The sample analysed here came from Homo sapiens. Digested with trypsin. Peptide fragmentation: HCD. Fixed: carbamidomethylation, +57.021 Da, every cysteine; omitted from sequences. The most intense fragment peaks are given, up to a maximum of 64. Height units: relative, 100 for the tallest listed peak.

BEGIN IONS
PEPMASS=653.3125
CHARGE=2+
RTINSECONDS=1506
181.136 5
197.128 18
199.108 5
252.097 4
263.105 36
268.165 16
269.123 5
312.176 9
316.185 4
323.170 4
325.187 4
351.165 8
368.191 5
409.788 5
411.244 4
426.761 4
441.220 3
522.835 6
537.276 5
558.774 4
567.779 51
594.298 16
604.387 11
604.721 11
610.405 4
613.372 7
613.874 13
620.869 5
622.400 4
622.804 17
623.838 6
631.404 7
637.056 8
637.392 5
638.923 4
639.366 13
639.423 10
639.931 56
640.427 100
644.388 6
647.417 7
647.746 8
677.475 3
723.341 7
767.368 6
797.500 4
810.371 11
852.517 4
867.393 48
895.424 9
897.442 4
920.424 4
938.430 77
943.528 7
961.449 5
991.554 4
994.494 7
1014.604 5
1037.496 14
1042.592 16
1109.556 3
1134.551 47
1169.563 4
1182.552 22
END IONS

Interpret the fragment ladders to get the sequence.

The neutral mass of the precursor (m/z 653.3125, 2+) is 1304.610 Da.

With water plus a proton (19.018) as the starting point, the y ladder from the C-terminus reads:
y ion 537.276: +518.258 = an open gap
y ion 594.298: +57.022 = G
y ion 723.341: +129.043 = E
y ion 810.371: +87.030 = S
y ion 867.393: +57.022 = G
y ion 938.430: +71.037 = A
y ion 1037.496: +99.066 = V
y ion 1134.551: +97.055 = P
Subtract the last y ion from the whole peptide (MH+): 171.07 = a gap that could be G + N

b-ion series, N-terminus onward, starting at 1.007 (a proton):
b2 269.123: +268.116 = a gap that could be H + M
b3 368.191: +99.068 = V

Partial sequence: <gap 171.07>PVAGSEG<gap 518.258>.

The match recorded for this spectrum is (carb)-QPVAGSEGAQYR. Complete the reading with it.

(carb)-Q weighs 171.064, for the gap of 171.07.
AQYR weighs 518.260, for the gap of 518.258.
Calculated mass 1304.611 Da; observed 1304.610 Da.

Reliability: 99%
Annotation:
252.097 → b2-NH3
268.165 → PVA internal
269.123 → b2
325.187 → PVAG internal
351.165 → b3-NH3
368.191 → b3
537.276 → y4
558.774 → y11-H2O++
567.779 → y11++
594.298 → y5
723.341 → y6
810.371 → y7
867.393 → y8
920.424 → y9-H2O
938.430 → y9
1037.496 → y10
1134.551 → y11